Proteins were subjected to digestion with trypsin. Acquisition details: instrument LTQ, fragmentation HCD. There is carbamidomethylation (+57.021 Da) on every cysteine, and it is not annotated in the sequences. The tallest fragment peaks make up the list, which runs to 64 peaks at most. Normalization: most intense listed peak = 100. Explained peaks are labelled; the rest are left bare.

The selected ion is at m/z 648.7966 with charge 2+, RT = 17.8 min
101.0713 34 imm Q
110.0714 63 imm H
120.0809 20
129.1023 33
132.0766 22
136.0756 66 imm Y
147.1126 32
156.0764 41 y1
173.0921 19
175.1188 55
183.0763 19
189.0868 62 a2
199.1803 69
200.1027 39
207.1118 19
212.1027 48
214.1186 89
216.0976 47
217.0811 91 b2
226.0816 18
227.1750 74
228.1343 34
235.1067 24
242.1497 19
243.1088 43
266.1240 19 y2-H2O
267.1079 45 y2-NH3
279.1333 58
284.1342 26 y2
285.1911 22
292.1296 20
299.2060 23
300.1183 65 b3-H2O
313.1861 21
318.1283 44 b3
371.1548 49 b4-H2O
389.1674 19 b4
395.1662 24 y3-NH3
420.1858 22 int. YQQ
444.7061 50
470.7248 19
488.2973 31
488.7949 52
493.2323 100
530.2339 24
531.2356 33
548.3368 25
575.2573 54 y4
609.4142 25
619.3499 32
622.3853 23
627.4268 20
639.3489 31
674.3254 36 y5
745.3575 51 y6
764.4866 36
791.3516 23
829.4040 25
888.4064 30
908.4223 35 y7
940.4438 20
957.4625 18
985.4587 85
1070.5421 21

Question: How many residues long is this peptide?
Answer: 11 residues long.

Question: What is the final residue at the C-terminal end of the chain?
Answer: It is histidine (H).

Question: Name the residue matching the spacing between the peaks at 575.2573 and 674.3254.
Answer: The two peaks differ by 99.0681; this matches valine (V), residue mass 99.0684.

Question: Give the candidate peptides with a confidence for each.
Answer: SETAYAVYQQH
Conf.: 99%
Other candidates: n/a

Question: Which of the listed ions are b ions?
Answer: b2, b3 and b4.

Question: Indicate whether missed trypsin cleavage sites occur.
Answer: Missed cleavages: none.